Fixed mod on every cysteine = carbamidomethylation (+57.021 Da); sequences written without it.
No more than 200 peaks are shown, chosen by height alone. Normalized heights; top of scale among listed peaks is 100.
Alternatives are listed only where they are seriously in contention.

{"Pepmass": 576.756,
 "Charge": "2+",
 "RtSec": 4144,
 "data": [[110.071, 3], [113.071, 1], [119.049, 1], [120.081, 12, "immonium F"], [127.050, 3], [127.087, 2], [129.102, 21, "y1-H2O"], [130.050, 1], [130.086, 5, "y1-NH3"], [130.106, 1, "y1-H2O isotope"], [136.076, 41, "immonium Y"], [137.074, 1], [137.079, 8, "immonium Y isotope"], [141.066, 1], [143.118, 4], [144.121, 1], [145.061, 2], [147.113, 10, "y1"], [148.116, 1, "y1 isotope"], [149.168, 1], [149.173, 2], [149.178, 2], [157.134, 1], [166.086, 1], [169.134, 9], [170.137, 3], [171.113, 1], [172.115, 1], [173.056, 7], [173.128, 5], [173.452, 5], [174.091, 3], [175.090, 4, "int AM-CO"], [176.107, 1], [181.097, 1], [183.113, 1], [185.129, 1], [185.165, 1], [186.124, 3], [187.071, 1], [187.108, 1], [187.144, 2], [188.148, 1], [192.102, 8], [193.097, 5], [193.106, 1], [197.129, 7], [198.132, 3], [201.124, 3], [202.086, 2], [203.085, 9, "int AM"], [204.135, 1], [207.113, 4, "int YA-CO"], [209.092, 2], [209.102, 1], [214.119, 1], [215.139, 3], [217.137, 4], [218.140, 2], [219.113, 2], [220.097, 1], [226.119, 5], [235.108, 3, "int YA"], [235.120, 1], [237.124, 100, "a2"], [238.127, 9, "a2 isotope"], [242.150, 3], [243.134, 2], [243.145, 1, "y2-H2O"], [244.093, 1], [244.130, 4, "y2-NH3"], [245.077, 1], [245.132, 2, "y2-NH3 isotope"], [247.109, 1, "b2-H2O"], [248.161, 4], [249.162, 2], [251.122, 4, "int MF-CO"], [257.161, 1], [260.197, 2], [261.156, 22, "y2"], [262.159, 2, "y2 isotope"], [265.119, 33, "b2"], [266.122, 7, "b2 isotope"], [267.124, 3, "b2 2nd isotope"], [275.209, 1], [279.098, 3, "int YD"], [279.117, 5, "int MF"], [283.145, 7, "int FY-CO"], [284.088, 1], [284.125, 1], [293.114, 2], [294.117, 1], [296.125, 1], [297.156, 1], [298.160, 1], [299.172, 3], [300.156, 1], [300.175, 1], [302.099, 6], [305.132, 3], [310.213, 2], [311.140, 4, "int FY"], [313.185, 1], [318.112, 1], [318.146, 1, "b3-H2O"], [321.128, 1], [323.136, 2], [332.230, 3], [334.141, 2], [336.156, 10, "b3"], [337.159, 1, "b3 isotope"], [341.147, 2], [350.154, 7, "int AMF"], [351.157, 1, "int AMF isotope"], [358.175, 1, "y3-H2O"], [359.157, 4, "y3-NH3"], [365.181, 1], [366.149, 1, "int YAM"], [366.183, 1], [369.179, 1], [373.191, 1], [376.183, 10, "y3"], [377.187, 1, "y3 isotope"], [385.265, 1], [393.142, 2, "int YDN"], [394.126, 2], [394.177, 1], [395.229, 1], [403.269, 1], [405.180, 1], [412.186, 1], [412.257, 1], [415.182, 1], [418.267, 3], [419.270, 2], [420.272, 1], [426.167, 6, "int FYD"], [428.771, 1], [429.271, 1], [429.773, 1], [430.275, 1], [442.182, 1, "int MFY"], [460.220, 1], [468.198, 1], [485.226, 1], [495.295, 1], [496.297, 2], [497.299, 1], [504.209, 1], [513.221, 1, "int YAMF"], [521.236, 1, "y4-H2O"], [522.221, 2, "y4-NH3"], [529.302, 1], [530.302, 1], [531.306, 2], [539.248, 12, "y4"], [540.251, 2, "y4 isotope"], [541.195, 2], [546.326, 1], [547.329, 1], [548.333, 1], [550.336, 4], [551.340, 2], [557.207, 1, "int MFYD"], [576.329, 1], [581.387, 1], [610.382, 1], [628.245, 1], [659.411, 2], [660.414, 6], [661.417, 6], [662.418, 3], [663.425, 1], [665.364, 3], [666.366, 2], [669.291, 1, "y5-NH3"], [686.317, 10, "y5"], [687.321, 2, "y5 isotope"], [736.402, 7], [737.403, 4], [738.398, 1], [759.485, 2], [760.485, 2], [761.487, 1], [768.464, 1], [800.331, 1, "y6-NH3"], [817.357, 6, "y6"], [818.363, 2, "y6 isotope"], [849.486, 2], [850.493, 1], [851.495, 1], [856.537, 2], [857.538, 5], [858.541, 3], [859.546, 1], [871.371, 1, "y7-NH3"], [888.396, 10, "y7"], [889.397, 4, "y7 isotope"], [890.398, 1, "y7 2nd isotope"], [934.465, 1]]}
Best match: TYAMFYDNK (confidence 0.99)
Modifications: none; Calculated mass: 1151.4957 Da; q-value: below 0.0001; Observed mass: 1151.497 Da; Order not fixed by the main ion series: T1-Y2

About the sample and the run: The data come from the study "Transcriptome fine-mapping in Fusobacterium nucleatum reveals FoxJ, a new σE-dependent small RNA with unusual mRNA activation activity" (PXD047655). The specimen is from Fusobacterium nucleatum subsp. nucleatum ATCC 23726. Recorded for this sample: strain: ATCC 23726; material: cells; genome: NZ_CP028109.1. The protease used was trypsin. Fragmentation was carried out by HCD, with Orbitrap Fusion as the instrument.